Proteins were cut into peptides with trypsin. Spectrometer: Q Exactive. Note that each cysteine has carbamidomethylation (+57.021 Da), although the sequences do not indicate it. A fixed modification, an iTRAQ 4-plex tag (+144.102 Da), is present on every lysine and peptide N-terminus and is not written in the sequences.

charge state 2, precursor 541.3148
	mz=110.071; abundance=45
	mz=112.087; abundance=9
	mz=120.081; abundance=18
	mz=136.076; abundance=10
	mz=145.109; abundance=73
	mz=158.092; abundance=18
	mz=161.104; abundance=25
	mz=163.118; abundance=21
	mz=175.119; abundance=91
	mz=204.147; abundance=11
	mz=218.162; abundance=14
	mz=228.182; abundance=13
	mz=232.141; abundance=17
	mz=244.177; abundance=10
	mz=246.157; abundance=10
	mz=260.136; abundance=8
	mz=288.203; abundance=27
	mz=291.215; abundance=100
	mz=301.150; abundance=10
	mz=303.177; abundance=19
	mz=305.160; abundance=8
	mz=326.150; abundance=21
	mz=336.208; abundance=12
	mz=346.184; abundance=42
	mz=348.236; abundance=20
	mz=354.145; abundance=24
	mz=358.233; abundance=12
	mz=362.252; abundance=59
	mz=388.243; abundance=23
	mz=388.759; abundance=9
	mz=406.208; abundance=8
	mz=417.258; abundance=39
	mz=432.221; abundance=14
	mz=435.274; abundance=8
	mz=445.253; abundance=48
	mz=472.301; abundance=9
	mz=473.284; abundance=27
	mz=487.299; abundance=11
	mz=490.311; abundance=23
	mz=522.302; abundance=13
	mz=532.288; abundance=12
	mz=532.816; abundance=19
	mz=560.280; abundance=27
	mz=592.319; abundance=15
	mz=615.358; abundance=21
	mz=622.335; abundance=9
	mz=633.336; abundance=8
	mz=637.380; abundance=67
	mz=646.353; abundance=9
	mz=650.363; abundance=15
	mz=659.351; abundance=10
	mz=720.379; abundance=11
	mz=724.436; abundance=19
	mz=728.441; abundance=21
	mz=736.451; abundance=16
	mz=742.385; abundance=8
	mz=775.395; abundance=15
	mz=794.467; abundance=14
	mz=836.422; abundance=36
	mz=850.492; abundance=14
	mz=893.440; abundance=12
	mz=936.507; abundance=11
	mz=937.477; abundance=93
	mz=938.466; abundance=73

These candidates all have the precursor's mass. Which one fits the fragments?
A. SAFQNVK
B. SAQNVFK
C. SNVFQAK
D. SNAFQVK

C, that is, SNVFQAK. Matching the b and y ions to the spectrum gives 4 for A, 4 for B, 11 for C and 5 for D.

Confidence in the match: 99%
Fragment assignments:
- 291.215: y_1
- 145.109: tag ion
- 637.380: y_4
- 362.252: y_2
- 445.253: b_3
- 346.184: b_2
- 417.258: a_3
- 473.284: y_3-NH3
- 490.311: y_3
- 120.081: immonium F
- 232.141: b_1
- 736.451: y_5
- 592.319: b_4
- 850.492: y_6
- 720.379: b_5
- 204.147: a_1
- 472.301: y_3-H2O